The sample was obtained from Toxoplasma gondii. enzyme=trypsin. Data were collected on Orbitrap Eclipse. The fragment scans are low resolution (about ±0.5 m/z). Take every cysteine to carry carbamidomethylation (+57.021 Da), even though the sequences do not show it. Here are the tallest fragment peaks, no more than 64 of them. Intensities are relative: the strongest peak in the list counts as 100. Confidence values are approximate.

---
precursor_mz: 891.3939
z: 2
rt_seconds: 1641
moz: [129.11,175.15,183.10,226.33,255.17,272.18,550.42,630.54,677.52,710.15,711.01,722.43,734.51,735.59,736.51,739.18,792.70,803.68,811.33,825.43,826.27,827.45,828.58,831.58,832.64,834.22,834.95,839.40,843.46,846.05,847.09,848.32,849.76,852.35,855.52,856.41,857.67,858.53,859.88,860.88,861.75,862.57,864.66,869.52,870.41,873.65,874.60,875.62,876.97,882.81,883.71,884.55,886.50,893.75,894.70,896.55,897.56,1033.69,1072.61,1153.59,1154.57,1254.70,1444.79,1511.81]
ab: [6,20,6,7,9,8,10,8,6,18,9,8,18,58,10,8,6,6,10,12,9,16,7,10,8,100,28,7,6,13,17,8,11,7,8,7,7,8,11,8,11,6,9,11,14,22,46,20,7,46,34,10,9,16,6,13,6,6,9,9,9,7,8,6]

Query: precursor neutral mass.
Subtract 1.00728 from the m/z and multiply the result by 2: 1780.773 Da.

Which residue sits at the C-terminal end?
That is arginine (R).

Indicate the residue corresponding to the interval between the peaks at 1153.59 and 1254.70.
Difference 101.11, in line with threonine (T) (residue mass 101.05).

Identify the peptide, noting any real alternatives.
#1 DRQQTGSLWCGSCAR [99%]

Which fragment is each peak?
175.15,y1
255.17,b2-NH3
272.18,b2
550.42,y5
710.15,y6
711.01,y6 13C
834.22,y14²⁺
858.53,a8
869.52,b8-NH3
882.81,prec-H2O²⁺
886.50,b8
896.55,y7
897.56,y7 13C
1072.61,b9
1153.59,y10
1254.70,y11